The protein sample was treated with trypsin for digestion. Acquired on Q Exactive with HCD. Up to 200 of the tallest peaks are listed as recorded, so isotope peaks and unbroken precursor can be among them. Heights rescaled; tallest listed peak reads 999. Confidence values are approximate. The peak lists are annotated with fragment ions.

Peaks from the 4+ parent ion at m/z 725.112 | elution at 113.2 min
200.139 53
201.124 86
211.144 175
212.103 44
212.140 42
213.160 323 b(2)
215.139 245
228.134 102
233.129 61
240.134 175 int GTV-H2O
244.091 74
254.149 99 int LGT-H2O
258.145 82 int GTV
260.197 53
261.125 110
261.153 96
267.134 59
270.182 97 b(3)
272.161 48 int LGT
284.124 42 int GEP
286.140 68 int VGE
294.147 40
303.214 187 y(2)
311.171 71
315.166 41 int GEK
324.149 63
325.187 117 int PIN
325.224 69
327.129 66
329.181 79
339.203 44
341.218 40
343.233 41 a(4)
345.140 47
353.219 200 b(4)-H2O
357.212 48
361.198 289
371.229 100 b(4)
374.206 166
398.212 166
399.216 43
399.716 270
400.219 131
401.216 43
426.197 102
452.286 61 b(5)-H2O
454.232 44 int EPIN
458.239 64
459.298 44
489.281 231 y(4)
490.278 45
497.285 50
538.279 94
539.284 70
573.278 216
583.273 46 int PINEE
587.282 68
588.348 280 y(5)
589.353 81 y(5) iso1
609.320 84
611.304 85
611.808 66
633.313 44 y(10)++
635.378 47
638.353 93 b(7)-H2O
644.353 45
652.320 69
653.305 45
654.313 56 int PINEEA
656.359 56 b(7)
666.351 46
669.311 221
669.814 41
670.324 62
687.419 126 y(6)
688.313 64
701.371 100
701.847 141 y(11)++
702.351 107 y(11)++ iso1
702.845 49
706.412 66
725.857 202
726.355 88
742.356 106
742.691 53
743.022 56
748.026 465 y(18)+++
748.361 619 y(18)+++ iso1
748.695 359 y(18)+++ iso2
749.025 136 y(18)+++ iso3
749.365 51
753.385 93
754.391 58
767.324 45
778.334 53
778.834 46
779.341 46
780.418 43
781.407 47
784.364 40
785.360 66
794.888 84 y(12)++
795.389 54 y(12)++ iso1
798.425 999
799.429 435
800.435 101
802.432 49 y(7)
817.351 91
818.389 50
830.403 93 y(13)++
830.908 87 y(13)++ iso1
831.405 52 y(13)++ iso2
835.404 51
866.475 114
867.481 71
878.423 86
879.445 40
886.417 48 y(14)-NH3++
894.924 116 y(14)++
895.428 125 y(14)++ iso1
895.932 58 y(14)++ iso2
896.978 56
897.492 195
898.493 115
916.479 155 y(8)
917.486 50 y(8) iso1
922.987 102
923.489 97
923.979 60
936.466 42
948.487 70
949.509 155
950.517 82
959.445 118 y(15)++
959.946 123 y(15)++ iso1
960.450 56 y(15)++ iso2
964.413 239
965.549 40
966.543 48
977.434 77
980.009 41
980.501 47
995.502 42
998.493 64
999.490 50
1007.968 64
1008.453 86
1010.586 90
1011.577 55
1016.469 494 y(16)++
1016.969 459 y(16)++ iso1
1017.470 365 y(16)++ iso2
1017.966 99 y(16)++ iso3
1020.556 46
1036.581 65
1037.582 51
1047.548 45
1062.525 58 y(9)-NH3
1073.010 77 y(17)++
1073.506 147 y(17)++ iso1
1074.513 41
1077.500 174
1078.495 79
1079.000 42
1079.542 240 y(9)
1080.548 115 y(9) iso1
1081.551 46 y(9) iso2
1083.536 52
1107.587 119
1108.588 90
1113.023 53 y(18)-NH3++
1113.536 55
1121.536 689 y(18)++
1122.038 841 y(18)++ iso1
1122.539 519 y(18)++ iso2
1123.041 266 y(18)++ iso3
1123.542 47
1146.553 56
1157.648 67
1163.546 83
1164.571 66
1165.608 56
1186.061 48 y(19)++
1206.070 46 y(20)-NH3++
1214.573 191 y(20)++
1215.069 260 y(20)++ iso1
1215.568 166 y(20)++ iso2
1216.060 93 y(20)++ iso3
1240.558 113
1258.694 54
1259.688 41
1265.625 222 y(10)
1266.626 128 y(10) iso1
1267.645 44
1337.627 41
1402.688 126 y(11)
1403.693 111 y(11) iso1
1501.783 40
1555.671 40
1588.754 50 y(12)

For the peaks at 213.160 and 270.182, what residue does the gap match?
The residue matching the gap of 57.022 is glycine (G), residue mass 57.021.

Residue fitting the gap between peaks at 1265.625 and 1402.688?
Difference 137.063, in line with histidine (H) (residue mass 137.059).

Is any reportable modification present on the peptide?
No.

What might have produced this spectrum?
* VLGTVGEPINEEAWHWYNDVVGEKR	99%

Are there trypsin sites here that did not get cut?
1 missed, following K24.

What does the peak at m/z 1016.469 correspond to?
Assignment for m/z 1016.469: y(16)++, i.e. the last 16 residues (NEEAWHWYNDVVGEKR), charge 2+.

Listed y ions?
y2, y4, y5, y6, y7, y8, y9, y10, y11, y12, y13, y14, y15, y16, y17, y18, y19 and y20.